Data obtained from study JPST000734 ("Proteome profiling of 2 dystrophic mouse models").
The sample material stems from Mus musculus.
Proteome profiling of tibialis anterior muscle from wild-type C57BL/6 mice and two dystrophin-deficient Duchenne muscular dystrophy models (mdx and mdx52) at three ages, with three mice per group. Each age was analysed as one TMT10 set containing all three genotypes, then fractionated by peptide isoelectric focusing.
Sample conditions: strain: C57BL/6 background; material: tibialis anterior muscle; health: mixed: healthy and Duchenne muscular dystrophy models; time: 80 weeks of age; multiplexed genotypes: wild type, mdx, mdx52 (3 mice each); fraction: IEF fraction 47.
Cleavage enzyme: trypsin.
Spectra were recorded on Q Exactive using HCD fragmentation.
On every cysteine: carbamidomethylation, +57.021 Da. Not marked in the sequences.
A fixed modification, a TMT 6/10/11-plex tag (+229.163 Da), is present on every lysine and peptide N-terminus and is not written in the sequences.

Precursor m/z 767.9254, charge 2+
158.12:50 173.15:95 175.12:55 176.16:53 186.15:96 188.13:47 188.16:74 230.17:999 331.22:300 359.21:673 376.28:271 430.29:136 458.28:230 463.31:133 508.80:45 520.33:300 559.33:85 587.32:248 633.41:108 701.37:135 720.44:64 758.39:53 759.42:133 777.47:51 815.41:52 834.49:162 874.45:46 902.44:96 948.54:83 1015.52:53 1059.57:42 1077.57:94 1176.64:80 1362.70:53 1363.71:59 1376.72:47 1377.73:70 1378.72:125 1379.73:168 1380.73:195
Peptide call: EVENGGSLGSK
Assignment confidence: very high, 99%
Mods: only the fixed ones | Precursor error: -2.7 ppm | Share of listed intensity explained: 79% | Cleavages seen: 10 of 10 | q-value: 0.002 | Source protein: Pyruvate kinase PKM (Pkm, P52480) | Measured neutral mass: 1533.836 Da | Termini: one end was not made by the enzyme
Fragment assignments: y1 at 376.28; y2 at 463.31; y3 at 520.33; y4 at 633.41; y5 at 720.44; y6 at 777.47; y7 at 834.49; y8 at 948.54; y9 at 1077.57; y10 at 1176.64; b1 at 359.21; b2 at 458.28; b3 at 587.32; b4 at 701.37; b5 at 758.39; b6 at 815.41; b7 at 902.44; b8 at 1015.52; y9-H2O at 1059.57; a1 at 331.22; a2 at 430.29; a3 at 559.33; a7 at 874.45; precursor-NH3++ at 759.42; cleaved tag at 230.17